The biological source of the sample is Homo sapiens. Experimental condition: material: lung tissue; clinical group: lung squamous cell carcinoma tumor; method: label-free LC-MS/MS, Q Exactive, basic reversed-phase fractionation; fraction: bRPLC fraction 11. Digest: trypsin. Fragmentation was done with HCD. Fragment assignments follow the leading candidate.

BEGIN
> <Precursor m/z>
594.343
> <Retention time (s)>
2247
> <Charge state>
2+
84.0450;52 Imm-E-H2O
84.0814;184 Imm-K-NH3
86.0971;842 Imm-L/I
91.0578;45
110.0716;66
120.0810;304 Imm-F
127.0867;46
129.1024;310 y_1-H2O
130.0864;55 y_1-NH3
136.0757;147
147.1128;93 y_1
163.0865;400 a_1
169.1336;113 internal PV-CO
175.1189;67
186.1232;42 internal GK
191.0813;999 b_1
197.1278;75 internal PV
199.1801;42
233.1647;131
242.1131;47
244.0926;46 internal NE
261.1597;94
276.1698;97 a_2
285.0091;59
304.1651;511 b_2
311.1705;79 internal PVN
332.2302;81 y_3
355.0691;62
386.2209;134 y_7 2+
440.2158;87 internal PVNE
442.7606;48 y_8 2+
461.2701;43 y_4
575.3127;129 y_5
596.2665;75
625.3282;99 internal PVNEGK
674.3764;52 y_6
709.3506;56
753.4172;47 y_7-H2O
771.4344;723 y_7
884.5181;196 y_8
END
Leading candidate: (+43.01)-FILPVNEGKK
Est. probability: 99%
Mods: carbamylation on the N-terminus
Elemental formula: C55H90N14O15
Theoretical neutral mass: 1186.6710 Da
Bond coverage: 8 of 9
Protein: Ribosome maturation protein SBDS (SBDS, Q9Y3A5)
Position in protein: 176-185
Residues whose order the peaks leave open: G8-K9